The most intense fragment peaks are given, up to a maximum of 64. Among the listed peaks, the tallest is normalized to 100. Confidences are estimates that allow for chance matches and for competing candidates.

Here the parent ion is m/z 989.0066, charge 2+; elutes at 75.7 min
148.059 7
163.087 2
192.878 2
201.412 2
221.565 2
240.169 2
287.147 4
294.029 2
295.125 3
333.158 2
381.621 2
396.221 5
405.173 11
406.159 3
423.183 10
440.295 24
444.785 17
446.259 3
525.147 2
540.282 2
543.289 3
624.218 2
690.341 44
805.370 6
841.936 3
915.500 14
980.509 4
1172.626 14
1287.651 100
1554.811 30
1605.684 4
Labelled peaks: y1 148.059, y2 295.125, internal-PGIQ 396.221, y3-H2O 405.173, y3-NH3 406.159, y3 423.183, b4 440.295, internal-PGIQF 543.289, y6 690.341, y7 805.370, b16^2 841.936, b8 915.500, b11 1172.626, b12 1287.651, b15 1554.811
Rank 1: GRIIPQSYTGVDPGIQFE (confidence 0.90)
Modifications: none | Calculated mass: 1976.0003 Da | Bond coverage: 7 of 17 | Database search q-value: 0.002 | Source protein: Neuropeptide-Like Protein (nlp-99, O44858) | Protein positions: 28-45 | Species: Caenorhabditis elegans

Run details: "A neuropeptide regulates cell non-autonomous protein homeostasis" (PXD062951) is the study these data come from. Organism of origin: Caenorhabditis elegans. Conditions of this sample: material: whole worms (adult hermaphrodites); time: day 2 of adulthood; medium: liquid culture with E. coli OP50; extract: methanol/water/acetic acid peptide extract, delipidated, size-excluded, C18 desalted. Digestion protocol: none (no protease). Analysis was carried out on Q Exactive.